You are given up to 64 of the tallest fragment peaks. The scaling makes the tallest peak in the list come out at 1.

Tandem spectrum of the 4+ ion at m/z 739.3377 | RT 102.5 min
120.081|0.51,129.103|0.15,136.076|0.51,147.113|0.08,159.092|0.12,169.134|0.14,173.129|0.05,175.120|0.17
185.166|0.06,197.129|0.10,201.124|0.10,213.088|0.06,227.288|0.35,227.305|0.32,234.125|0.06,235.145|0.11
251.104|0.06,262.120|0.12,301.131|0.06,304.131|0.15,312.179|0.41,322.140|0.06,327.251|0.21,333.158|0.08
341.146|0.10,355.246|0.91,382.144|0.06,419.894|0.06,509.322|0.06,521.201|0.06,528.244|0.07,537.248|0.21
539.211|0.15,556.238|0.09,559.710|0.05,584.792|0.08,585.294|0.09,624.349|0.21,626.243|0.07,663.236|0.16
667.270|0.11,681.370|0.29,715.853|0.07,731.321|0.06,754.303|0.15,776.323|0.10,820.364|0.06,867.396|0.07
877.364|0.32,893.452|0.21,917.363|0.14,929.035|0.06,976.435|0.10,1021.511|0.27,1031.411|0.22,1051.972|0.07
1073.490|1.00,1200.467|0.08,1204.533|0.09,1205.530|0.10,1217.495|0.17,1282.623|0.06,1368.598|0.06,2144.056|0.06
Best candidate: RVVPGN[Deamidated]GPDQFNFASYMPVTLSC[Methylthio]DHR
Assignment confidence: 0.99
Mods: deamidation on N6 and methylthio (MMTS) blocking on C23; Theoretical neutral mass: 2953.3310 Da; Error: -3.1 ppm; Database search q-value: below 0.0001; Source protein: Dihydrolipoyllysine-residue acetyltransferase component 3 of pyruvate dehydrogenase complex, mitochondrial (At1g54220, Q5M729); Position in protein: 488-513; Taxon: Arabidopsis thaliana; Neutral mass: 2953.322 Da; Order not fixed by the main ion series: R1-V3, P4-G5, P8-D9, F13-Y16, S22-D24
Assigned peaks:
m/z 120.08: b(2)-17(2+)
m/z 136.08: imm. Y
m/z 169.13: internal VP-28
m/z 173.13: internal VT-28
m/z 175.12: y(1)
m/z 197.13: internal VP
m/z 201.12: internal VT
m/z 213.09: internal PD
m/z 234.13: internal FN-28
m/z 251.10: internal SY
m/z 262.12: internal FN
m/z 304.13: internal ASY-18
m/z 312.18: y(2)
m/z 322.14: internal ASY
m/z 327.25: a(3)
m/z 333.16: internal NFA
m/z 341.15: internal PDQ
m/z 355.25: b(3)
m/z 382.14: internal SYM
m/z 509.32: b(5)
m/z 528.24: y(9)-18(2+)
m/z 537.25: y(9)(2+)
m/z 539.21: internal PGN[Deamidated]GPD
m/z 584.79: b(11)(2+)
m/z 585.29: b(11)(2+) isotope
m/z 624.35: b(6)
m/z 663.24: y(5)
m/z 681.37: b(7)
m/z 776.32: y(6)
m/z 867.40: b(16)-17(2+)
m/z 877.36: y(7)
m/z 893.45: b(9)
m/z 976.44: y(8)
m/z 1021.51: b(10)
m/z 1073.49: y(9)
m/z 1204.53: y(10)
m/z 1205.53: y(10) isotope
m/z 1282.62: b(12)

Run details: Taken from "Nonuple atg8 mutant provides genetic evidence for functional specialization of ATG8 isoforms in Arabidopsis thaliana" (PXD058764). organism=Arabidopsis thaliana. Sample details: strain: Col-0; material: seedlings, 7-day-old; extract: streptavidin pull-down of biotinylated proteins, on-bead trypsin digest. Protease for the digest: trypsin. Instrument: Orbitrap Exploris 480; fragmentation: HCD.